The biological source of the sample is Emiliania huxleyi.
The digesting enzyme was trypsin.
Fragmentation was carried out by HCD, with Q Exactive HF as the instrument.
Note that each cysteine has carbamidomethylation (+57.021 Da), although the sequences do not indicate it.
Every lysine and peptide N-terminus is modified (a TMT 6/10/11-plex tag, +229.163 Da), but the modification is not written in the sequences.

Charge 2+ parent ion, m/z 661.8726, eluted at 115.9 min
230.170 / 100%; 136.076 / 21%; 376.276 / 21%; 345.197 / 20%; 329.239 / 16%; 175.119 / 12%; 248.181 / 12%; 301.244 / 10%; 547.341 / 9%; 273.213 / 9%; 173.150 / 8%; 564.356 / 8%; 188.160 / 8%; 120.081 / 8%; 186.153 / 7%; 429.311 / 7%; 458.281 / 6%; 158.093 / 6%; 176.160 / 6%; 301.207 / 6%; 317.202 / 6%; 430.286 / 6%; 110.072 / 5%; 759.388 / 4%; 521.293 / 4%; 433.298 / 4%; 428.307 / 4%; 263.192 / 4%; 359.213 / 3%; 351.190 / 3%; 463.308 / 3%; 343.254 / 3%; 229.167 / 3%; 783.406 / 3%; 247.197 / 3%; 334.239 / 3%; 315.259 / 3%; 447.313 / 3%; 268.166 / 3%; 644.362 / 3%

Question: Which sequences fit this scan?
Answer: DLWDTSK (0.99)

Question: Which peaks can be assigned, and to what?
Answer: 230.170 cleaved tag; 317.202 a1+; 345.197 b1+; 376.276 y1+; 430.286 a2+; 458.281 b2+; 463.308 y2+; 564.356 y3+; 644.362 b3+; 759.388 b4+

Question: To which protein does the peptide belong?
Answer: 3'-phosphoadenosine 5'-phosphosulfate reductase (PAPR, R1F9I6), residues 329 to 335 (shared; other genes: 1).